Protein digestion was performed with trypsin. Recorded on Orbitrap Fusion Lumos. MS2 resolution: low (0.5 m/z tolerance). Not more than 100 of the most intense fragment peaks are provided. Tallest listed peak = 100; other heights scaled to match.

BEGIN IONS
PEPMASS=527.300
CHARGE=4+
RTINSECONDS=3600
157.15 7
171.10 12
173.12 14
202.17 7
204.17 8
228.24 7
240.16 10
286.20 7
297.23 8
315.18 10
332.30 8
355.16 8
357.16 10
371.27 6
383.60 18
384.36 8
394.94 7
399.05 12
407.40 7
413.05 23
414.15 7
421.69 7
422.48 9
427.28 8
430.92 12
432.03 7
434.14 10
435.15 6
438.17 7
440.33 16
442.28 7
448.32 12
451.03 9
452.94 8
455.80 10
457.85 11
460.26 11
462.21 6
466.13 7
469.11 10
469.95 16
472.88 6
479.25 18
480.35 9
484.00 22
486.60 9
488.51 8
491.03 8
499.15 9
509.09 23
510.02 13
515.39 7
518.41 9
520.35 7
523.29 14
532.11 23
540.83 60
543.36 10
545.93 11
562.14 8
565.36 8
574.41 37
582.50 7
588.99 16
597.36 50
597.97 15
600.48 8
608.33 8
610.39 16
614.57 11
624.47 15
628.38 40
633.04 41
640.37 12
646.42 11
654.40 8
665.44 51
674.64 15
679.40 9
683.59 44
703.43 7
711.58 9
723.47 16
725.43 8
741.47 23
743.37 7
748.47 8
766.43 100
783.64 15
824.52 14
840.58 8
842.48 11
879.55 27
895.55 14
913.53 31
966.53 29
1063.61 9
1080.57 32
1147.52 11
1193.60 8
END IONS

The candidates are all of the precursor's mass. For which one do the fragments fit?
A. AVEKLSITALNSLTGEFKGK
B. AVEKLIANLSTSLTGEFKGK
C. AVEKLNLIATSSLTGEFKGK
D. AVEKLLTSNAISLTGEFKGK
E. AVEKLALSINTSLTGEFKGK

Best fit: A
The matched b and y ions number 34 for A, 20 for B, 19 for C, 24 for D and 23 for E.

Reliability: 99%
Peak annotations:
171.10 b2
204.17 y2
240.16 y4^2+
315.18 y3-NH3 or b6^2+
332.30 y3
371.27 b7^2+
440.33 y8^2+
462.21 y4-NH3
479.25 y4
484.00 y9^2+
540.83 y10^2+
597.36 y11^2+
608.33 y5
610.39 b6-H2O
614.57 b12^2+
628.38 b6
633.04 y12^2+
665.44 y6
679.40 y19^3+
683.59 y13^2+
723.47 b7-H2O
741.47 b7
766.43 y7
783.64 y15^2+
824.52 b8-H2O
842.48 b8
879.55 y8
913.53 b9
966.53 y9
1080.57 y10
1193.60 y11